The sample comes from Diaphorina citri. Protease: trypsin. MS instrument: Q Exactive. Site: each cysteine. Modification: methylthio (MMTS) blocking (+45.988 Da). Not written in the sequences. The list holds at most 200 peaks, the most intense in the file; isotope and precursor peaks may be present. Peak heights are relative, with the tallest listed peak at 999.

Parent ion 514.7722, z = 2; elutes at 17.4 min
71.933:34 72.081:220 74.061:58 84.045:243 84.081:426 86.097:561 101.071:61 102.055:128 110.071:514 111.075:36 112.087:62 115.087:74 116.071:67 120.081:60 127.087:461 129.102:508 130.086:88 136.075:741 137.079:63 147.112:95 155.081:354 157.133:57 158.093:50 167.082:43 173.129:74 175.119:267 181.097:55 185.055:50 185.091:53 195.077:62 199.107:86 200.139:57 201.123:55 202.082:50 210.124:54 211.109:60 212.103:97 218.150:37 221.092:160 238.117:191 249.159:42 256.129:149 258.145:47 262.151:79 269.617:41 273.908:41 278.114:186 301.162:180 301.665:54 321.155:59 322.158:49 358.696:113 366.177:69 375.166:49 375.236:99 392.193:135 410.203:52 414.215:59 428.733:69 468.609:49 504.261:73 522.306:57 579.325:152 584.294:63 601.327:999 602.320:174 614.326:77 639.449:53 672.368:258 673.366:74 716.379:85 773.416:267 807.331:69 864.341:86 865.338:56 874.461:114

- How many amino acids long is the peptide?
  10 residues in total.

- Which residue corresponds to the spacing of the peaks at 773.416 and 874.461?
  Observed difference: 101.045. Matching residue: threonine (T). Residue mass: 101.048.

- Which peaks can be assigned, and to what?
  y5 at 601.327, L/I immonium at 86.097, a2 at 127.087, b2 at 155.081, y7 at 773.416, y1 at 175.119, y6 at 672.368, E-H2O immonium at 84.045, b3-H2O at 238.117, b3 at 256.129, E immonium at 102.055, y8 at 874.461, y3 at 375.236, y2 at 262.151, y6 isotope at 673.366, y8-H2O²⁺ at 428.733, R-NH3 immonium at 112.087, T immonium at 74.061, b5-H2O at 410.203, y1-NH3 at 158.093

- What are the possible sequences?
  GPTTAPELSR
Estimated probability: 0.99
Also possible: none